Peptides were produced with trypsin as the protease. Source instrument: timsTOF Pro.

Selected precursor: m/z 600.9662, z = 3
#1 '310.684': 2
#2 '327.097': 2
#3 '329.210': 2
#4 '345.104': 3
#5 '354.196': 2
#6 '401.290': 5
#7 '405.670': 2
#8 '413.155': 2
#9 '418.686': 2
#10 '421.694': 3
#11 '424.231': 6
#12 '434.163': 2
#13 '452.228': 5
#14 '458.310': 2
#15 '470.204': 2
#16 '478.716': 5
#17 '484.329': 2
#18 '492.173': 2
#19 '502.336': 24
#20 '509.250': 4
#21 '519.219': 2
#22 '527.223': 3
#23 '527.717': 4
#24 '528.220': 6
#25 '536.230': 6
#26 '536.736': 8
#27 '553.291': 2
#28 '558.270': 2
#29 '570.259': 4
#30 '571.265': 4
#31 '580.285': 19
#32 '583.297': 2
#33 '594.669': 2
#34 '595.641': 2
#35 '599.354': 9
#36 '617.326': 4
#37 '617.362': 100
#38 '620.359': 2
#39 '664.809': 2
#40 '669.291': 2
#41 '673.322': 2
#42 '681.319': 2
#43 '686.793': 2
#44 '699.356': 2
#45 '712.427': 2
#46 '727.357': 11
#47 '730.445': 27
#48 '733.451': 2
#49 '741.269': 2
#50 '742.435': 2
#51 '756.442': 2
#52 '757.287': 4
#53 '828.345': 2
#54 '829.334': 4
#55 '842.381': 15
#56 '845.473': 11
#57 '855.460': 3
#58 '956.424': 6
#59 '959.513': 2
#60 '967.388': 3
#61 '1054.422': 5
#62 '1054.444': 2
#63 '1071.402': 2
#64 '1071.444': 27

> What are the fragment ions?
y5 = 617.362, y6 = 730.445, b11 = 1071.444, y4 = 502.336, b7 = 580.285, b9 = 842.381, y7 = 845.473, b8 = 727.357, y5-H2O = 599.354, b11++ iso1 = 536.736, a5 = 424.231, b11++ = 536.230, b10 = 956.424, b5 = 452.228, b11-NH3 = 1054.422, y3 = 401.290, b10++ = 478.716, b11-NH3++ = 527.717, b6 = 509.250, b11-H2O++ = 527.223, b9++ = 421.694, int. DND = 345.104, y4-H2O = 484.329, int. FDND = 492.173, b10-NH3++ = 470.204, y8 = 959.513, a8 = 699.356

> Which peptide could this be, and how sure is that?
1. SGVAHGAFDNDIDTLLR (confidence 0.99)

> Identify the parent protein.
Propionyl-CoA carboxylase beta chain, mitochondrial (BJG266_LOCUS34615, A0A815GTJ7, Adineta steineri), residues 248 to 264; number of other genes with the same peptide: 1.

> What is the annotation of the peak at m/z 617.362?
m/z 617.362 = y5; the last 5 residues (DTLLR), charge 1+.

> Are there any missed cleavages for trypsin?
No missed cleavages.

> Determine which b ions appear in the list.
b5, b6, b7, b8, b9, b10 and b11.